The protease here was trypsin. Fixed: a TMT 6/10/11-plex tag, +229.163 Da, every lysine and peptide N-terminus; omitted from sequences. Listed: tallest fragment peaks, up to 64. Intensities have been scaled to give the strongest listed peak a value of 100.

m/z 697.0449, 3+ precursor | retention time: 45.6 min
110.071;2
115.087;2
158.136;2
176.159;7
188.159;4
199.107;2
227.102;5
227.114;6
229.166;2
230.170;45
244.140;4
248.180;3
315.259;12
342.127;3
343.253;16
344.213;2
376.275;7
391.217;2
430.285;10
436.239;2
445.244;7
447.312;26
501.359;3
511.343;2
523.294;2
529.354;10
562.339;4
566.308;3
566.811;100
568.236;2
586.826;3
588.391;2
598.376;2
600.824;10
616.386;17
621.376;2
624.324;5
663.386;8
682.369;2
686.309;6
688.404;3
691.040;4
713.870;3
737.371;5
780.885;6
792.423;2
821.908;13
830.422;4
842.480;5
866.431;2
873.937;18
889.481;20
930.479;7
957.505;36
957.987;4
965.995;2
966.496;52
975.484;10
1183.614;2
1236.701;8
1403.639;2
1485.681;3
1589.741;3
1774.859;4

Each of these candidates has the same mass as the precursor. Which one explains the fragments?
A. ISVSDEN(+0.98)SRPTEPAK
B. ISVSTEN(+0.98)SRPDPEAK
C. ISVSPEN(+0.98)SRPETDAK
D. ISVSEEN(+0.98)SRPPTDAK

C
How many b and y ions does each candidate match? 12 for A, 11 for B, 23 for C and 14 for D.

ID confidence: 99%
Labelled peaks: 376.275 y1, 447.312 y2, 562.339 y3, 663.386 y4, 792.423 y5, 889.481 y6, 445.244 y6(2+), 523.294 y7(2+), 566.811 y8(2+), 624.324 y9(2+), 737.371 y11(2+), 780.885 y12(2+), 830.422 y13(2+), 873.937 y14(2+), 343.253 b1, 430.285 b2, 529.354 b3, 616.386 b4, 842.480 b6, 957.505 b7, 600.824 b9(2+), 713.870 b11(2+), 821.908 b13(2+), 436.239 y6-H2O(2+), 511.343 b3-H2O, 598.376 b4-H2O, 1183.614 b9-NH3, 315.259 a1, 501.359 a3, 588.391 a4, 691.040 prec-H2O(3+), 199.107 PE-CO internal, 227.102 PE internal, 244.140 SR internal, 342.127 PEN(+0.98) internal, 230.170 cleaved tag